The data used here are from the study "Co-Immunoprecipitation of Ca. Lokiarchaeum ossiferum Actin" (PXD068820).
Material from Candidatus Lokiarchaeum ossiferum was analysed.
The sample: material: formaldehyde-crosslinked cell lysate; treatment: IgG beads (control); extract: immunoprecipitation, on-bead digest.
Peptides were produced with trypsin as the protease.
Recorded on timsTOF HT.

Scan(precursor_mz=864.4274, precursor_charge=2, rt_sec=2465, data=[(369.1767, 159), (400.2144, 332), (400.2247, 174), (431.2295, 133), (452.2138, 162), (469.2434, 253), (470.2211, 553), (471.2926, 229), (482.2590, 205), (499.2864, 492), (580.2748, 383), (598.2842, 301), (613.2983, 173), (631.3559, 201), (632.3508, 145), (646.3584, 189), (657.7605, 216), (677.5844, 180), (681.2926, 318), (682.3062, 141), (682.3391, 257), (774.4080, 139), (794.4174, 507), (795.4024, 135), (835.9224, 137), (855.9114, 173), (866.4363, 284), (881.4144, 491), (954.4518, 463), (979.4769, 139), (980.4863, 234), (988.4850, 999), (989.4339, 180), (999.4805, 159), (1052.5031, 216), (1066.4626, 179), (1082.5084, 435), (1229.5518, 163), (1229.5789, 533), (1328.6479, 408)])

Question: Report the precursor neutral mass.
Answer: 1726.840 Da, where the mass equals 2 times (m/z − 1.00728).

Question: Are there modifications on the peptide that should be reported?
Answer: Yes, it bears carbamidomethylation on C8.

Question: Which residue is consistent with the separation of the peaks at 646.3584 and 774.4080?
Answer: The gap is 128.0496, which matches glutamine (Q), residue mass 128.0586.

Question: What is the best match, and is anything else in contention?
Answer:
- VSNVVFQC[+57.0215]YTVAGQR (firm)

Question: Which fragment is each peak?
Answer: b(4) 400.2144, a(5) 471.2926, b(5)-NH3 482.2590, b(5) 499.2864, y(6) 631.3559, b(6) 646.3584, b(7) 774.4080, y(7) 794.4174, prec-NH3(2+) 855.9114, y(8) 954.4518, y(9) 1082.5084, y(10) 1229.5789, y(11) 1328.6479

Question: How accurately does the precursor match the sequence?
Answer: Theory gives m/z 864.4303; the error is then -3.4 ppm.

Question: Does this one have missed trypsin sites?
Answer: It has none.